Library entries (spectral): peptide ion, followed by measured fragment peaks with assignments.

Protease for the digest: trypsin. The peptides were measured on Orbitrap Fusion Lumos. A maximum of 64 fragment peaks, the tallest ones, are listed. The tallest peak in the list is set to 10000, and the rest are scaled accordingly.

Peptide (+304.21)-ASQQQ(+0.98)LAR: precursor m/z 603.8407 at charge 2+
175.119 / 1348 = y1+
226.813 / 554
226.829 / 774
229.129 / 343 = y2-NH3+
230.170 / 225
240.098 / 144
258.108 / 256
273.518 / 118
285.499 / 110
287.169 / 324
296.176 / 218
304.688 / 247
342.213 / 131 = y3-NH3+
342.684 / 148
344.157 / 184 = int. SQQ
348.256 / 178 = a1+
359.240 / 1103 = y3+
360.203 / 384
369.140 / 150
371.194 / 141 = int. QQ(+0.98)L
376.252 / 778 = b1+
424.727 / 166
463.283 / 236 = b2+
477.035 / 154
488.283 / 216 = y4+
505.294 / 430
560.983 / 136
591.342 / 788 = b3+
594.836 / 362 = parent-H2O++
595.330 / 365 = parent-NH3++
682.406 / 128
688.299 / 132
691.408 / 167 = a4+
719.403 / 760 = b4+
727.373 / 145 = y6-NH3+
744.396 / 167 = y6+
745.384 / 156
783.992 / 114
804.062 / 135
820.454 / 131 = a5+
831.426 / 1014 = y7+
848.442 / 1564 = b5+
902.466 / 211
956.490 / 139
961.528 / 487 = b6+
974.496 / 544
977.511 / 406
1028.513 / 1133
1034.542 / 633
1045.538 / 10000
1050.556 / 3762
1051.558 / 4074
1073.529 / 714
1180.182 / 142
Probability correct: 0.99

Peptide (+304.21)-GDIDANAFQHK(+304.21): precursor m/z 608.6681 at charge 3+
221.084 / 1216
225.043 / 2340
226.818 / 10000
232.177 / 836
233.180 / 978
239.095 / 2126
294.693 / 3313 = y2++
299.062 / 1014
300.061 / 1440
305.213 / 1804 = intact tag
321.208 / 1301
349.717 / 1781
350.210 / 2262 = y3-NH3++
353.191 / 1606
388.288 / 2134
388.712 / 1316
432.258 / 1495 = y4++
451.320 / 8511 = y1+
461.305 / 1115
477.034 / 866
477.264 / 3579 = b2+
481.249 / 1973
534.322 / 824
564.401 / 1004
576.821 / 3596
588.379 / 7993 = y2+
590.346 / 2664 = b3+
602.998 / 1062 = parent-NH3+++
605.335 / 803
687.349 / 837 = b10++
698.429 / 1316 = y3-H2O+
699.413 / 2566 = y3-NH3+
705.375 / 8257 = b4+
716.433 / 1986 = y3+
745.405 / 1235
776.413 / 5527 = b5+
823.420 / 841
823.925 / 1010
831.933 / 1803
863.509 / 1788 = y4+
890.456 / 4070 = b6+
961.491 / 4600 = b7+
991.487 / 1479
993.488 / 959
1108.561 / 1907 = b8+
1260.922 / 899
1412.660 / 869
1503.729 / 959
1811.157 / 927
Probability correct: 0.99

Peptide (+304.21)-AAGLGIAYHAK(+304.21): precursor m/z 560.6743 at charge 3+
110.071 / 3793 = Imm-H
136.075 / 2149 = Imm-Y
207.112 / 172
209.103 / 628 = int. HA
226.817 / 1658
226.833 / 338
230.170 / 343
232.176 / 621
233.180 / 1111
273.134 / 550 = int. YH-CO
284.103 / 363
290.184 / 331
301.129 / 692 = int. YH
305.214 / 1461 = intact tag
330.211 / 4057 = y3++
337.711 / 785
376.251 / 1347 = b1+
387.235 / 660
388.234 / 698
388.287 / 850
394.252 / 704
404.281 / 608
411.742 / 632 = y4++
418.298 / 1810
447.292 / 661 = b2+
451.319 / 5365 = y1+
475.320 / 1791
498.280 / 330
499.279 / 690
504.309 / 2726 = b3+
522.356 / 8835 = y2+
546.393 / 1276
548.372 / 8687
574.388 / 4730
605.394 / 673
615.854 / 395
617.394 / 2083 = b4+
653.386 / 324
659.415 / 3863 = y3+
674.415 / 10000 = b5+
704.463 / 1648
718.481 / 442
751.933 / 339
759.503 / 811 = a6+
759.940 / 546
760.437 / 1903
760.940 / 2389
787.498 / 3117 = b6+
817.547 / 319
822.477 / 933 = y4+
858.535 / 4535 = b7+
889.584 / 489
893.514 / 883 = y5+
959.515 / 730
959.627 / 463
960.621 / 4835
965.636 / 1098
967.638 / 385
993.607 / 540 = a8+
1021.598 / 1859 = b8+
1064.631 / 327
1357.729 / 317
1358.747 / 512
1360.737 / 708
Probability correct: 0.99